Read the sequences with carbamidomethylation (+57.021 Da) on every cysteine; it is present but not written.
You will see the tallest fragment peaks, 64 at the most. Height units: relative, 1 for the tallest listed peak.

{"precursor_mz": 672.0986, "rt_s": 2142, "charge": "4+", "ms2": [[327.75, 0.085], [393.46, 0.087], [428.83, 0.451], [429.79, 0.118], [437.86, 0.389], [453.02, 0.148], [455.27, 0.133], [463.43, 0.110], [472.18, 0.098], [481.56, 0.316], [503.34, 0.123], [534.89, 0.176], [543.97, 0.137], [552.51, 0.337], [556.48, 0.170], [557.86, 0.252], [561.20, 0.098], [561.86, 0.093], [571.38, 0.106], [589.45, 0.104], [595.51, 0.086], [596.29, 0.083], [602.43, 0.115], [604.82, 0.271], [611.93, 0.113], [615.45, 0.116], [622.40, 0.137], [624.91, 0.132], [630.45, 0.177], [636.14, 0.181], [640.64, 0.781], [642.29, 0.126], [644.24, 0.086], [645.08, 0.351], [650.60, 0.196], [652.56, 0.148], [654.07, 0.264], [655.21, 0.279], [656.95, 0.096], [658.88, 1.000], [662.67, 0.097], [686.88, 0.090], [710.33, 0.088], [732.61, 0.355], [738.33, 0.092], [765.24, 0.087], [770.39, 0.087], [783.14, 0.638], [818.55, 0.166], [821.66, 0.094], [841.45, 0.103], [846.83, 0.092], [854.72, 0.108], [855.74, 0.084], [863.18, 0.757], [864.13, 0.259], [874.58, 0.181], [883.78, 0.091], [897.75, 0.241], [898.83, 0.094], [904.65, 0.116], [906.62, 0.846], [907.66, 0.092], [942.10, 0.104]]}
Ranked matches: {"EHHVVSNASCTTNCLAPLVHVLVK": "almost certain, 99%"}
Modifications: only the fixed ones | Formula: C115H189N35O35S2 | Mass error: +4.7 ppm | Intensity explained: 30% | Observed mass: 2684.365 Da
Fragment assignments: 595.51 is y5; 904.65 is y8; 732.61 is y13(2+); 783.14 is y14(2+); 863.18 is y15(2+); 906.62 is y16(2+); 942.10 is y17(2+); 503.34 is b4; 602.43 is b5; 437.86 is b8(2+); 481.56 is b9(2+); 611.93 is b11(2+)

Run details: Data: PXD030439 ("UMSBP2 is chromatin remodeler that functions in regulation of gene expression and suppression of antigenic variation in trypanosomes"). Source organism: Trypanosoma brucei. Conditions of this sample: material: cell lysate; treatment: affinity pull-down with TbUMSBP2 bait; extract: high-salt eluate, SDS-PAGE gel band, tryptic digest. Digested with trypsin. Mass spectrometer LTQ Orbitrap, fragmentation CID. Low-resolution MS/MS; allow 0.5 m/z on fragment masses.